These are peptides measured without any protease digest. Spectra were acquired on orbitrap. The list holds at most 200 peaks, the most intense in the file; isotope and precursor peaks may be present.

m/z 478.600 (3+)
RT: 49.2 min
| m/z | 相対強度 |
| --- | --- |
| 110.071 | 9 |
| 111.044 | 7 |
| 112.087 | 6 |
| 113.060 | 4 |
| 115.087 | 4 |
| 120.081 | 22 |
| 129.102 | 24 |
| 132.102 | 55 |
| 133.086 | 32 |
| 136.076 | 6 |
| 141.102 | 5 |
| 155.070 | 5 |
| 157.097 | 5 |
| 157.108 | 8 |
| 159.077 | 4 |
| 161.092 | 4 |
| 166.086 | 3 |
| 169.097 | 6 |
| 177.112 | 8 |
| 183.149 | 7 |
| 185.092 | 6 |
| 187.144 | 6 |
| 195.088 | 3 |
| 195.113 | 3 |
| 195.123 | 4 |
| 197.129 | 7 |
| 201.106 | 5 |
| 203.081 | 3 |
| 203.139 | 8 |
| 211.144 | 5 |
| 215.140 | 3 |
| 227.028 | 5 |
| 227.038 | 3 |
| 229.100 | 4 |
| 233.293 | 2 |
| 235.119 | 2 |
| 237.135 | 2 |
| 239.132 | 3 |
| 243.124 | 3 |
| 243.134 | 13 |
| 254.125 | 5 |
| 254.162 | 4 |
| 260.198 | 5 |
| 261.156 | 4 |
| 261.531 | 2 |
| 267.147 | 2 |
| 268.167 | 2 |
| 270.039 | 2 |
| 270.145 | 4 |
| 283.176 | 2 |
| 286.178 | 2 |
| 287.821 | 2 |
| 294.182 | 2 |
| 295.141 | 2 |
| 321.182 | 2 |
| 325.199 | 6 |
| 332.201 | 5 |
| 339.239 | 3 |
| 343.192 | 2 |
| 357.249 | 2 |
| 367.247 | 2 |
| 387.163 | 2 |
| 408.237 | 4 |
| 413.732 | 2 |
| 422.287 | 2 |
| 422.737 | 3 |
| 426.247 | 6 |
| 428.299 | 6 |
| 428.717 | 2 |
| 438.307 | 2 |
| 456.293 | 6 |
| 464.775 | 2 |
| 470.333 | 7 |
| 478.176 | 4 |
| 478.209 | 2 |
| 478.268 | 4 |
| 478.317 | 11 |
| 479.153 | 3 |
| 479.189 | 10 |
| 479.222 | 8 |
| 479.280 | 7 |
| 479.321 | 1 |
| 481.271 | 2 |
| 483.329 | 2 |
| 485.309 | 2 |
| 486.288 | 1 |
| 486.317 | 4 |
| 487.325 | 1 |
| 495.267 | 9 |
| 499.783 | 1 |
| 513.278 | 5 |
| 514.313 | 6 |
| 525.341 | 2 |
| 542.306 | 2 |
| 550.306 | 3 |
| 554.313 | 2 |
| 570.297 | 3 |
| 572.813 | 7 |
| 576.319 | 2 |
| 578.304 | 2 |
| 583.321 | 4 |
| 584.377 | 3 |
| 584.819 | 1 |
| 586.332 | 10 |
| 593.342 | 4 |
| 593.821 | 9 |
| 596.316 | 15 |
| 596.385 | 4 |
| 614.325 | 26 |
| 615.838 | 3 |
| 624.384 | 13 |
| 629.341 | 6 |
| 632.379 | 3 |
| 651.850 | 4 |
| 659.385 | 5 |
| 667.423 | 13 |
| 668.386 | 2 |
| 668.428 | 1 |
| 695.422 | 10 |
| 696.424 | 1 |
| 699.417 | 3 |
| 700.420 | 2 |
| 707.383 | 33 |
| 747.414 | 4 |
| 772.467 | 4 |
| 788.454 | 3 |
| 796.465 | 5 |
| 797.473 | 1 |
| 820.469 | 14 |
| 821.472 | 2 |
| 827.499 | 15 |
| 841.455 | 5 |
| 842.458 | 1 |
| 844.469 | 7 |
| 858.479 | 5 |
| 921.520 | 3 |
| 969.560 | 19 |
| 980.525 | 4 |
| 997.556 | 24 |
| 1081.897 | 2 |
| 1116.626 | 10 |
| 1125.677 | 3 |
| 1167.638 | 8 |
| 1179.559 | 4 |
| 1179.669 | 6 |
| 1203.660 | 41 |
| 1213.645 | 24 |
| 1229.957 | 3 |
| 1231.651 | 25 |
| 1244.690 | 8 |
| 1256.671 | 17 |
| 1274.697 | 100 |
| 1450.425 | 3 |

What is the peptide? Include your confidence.
RPATSTLNRFSAL
Estimated probability: 99%

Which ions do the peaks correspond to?
132.102 → y1
1203.660 → a11
707.383 → y6
614.325 → b6
1231.651 → b11
997.556 → b9
1213.645 → b11-H2O
120.081 → imm(F)
969.560 → a9
596.316 → b6-H2O
820.469 → y7
586.332 → a6
495.267 → b5-H2O
203.139 → y2
572.813 → b10 2+
325.199 → b3
112.087 → imm(R-NH3)
426.247 → b4
841.455 → b8
513.278 → b5
408.237 → b4-H2O
651.850 → b12 2+
980.525 → b9-NH3
593.342 → y5
270.145 → PAT internal
254.162 → b2
921.520 → y8
576.319 → y5-NH3
821.472 → y7 M+1
237.135 → b2-NH3
842.458 → b8 M+1

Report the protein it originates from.
Eukaryotic translation initiation factor 4 gamma 1 (EIF4G1, Q04637), residues 1114 to 1126.